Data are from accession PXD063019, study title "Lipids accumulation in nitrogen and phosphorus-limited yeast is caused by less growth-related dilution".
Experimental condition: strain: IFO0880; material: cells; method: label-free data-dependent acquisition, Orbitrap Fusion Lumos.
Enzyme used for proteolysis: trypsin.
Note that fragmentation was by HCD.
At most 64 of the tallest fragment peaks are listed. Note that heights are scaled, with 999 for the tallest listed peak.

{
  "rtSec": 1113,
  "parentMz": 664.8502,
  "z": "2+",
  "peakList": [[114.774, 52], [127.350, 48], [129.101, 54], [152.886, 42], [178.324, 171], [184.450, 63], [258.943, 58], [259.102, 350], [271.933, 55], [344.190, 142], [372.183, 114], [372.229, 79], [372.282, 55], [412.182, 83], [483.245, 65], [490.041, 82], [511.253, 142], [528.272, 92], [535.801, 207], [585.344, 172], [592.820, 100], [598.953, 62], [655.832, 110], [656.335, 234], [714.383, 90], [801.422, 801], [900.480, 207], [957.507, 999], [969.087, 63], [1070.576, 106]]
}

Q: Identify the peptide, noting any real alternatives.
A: SGNLGVSEGRPQK (secure)

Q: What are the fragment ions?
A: y3+ (372.229) | y5+ (585.344) | y6+ (714.383) | y7+ (801.422) | y8+ (900.480) | y9+ (957.507) | y10+ (1070.576) | y10++ (535.801) | y11++ (592.820) | b3+ (259.102) | b4+ (372.183) | b6+ (528.272) | y1-H2O+ (129.101) | b5-NH3+ (412.182) | b6-NH3+ (511.253) | a4+ (344.190) | prec-H2O++ (655.832) | prec-NH3++ (656.335)